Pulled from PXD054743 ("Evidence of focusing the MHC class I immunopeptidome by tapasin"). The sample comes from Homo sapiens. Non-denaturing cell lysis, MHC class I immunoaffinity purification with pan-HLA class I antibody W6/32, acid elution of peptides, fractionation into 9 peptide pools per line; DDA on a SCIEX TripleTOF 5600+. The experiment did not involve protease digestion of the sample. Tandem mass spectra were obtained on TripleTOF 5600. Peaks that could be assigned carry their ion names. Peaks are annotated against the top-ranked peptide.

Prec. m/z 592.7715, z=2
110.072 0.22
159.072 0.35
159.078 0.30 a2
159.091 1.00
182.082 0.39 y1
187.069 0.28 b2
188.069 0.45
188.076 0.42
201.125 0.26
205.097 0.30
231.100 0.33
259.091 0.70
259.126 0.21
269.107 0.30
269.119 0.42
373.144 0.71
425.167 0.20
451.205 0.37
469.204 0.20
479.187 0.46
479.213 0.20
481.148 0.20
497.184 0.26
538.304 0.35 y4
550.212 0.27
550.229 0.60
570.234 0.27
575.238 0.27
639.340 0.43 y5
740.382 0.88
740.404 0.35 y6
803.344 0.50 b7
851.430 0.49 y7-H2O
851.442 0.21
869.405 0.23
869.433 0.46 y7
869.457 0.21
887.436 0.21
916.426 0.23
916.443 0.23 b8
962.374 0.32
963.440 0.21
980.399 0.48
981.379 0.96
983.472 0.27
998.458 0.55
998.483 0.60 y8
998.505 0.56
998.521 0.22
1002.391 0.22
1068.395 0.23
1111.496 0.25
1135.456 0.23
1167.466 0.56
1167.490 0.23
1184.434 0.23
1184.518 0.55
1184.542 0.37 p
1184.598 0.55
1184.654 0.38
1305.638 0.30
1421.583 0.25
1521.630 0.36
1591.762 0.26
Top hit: GEEETTRISY
Estimated probability: 90%
Precursor mass error: -6.1 ppm
Share of listed intensity explained: 20%
Backbone bonds with an ion: 8 of 9
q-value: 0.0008
Measured neutral mass: 1183.528 Da
Residues whose order the peaks leave open: G1-E2